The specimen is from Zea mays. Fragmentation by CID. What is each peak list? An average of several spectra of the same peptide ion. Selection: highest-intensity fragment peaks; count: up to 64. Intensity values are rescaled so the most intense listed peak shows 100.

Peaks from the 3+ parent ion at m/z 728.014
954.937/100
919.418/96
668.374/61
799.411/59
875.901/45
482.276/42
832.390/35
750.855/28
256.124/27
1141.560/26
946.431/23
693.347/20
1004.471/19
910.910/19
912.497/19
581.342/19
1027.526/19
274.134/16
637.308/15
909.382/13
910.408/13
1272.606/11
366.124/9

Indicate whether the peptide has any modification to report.
No, nothing to report.

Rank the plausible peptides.
SSVASSYDLMNDLMSVGLHR [almost certain, 99%]

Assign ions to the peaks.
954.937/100 [y17++]
919.418/96 [y16++]
668.374/61 [y6+]
799.411/59 [y7+]
875.901/45 [y15++]
482.276/42 [y4+]
832.390/35 [y14++]
750.855/28 [y13++]
256.124/27 [b3-H2O+]
1141.560/26 [y10+]
946.431/23 [y17-NH3++]
693.347/20 [y12++]
1004.471/19 [?]
910.910/19 [y16-NH3++]
912.497/19 [y8+]
581.342/19 [y5+]
1027.526/19 [y9+]
274.134/16 [b3+]
637.308/15 [?]
909.382/13 [?]
910.408/13 [b9+]
1272.606/11 [y11+]
366.124/9 [int SYD]

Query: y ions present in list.
y4, y5, y6, y7, y8, y9, y10, y11, y12, y13, y14, y15, y16 and y17.